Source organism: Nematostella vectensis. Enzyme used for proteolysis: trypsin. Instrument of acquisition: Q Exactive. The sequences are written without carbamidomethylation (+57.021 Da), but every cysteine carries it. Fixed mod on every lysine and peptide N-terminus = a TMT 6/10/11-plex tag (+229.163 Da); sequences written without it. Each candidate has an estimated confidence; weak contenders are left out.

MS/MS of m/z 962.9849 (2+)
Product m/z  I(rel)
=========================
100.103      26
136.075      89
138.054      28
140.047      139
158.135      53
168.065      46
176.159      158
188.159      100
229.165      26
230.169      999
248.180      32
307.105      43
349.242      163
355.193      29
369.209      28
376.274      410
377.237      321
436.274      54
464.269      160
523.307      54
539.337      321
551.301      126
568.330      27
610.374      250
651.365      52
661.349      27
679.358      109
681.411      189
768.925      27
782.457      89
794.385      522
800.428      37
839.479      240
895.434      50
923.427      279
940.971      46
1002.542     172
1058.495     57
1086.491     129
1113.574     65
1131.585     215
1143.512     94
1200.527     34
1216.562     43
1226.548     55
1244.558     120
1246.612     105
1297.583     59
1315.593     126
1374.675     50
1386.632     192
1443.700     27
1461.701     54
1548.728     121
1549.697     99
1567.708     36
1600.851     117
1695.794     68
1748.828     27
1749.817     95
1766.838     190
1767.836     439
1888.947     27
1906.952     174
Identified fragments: y1 +K at 376.274; y2 +Y at 539.337; y3 +A at 610.374; y4 +A at 681.411; y5 +T at 782.457; y6 +G at 839.479; y7 +Y at 1002.542; y8 +E at 1131.585; y9 +D at 1246.612; y10 +Q at 1374.675; y11 +S at 1461.701; y12 +S at 1548.728; b1 +F at 377.237; b2 +S at 464.269; b3 +S at 551.301; b4 +Q at 679.358; b5 +D at 794.385; b6 +E at 923.427; b7 +Y at 1086.491; b8 +G at 1143.512; b9 +T at 1244.558; b10 +A at 1315.593; b11 +A at 1386.632; b12 +Y at 1549.697; y8-H2O at 1113.574; y11-H2O at 1443.700; b4-H2O at 661.349; b9-H2O at 1226.548; b10-H2O at 1297.583; a1 at 349.242; a2 at 436.274; a3 at 523.307; a4 at 651.365; a6 at 895.434; a7 at 1058.495; a9 at 1216.562; immonium Y at 136.075; whole tag at 230.169
Call: FSSQDEYGTAAYK
ID confidence: 99%
Modified residues: only the fixed ones
Molecular formula: C81[13C]8H131N17[15N]2O28
Calculated mass: 1923.9620 Da
Bond coverage: 12 of 12
Measured neutral mass: 1923.955 Da
Residues the ladder does not order: none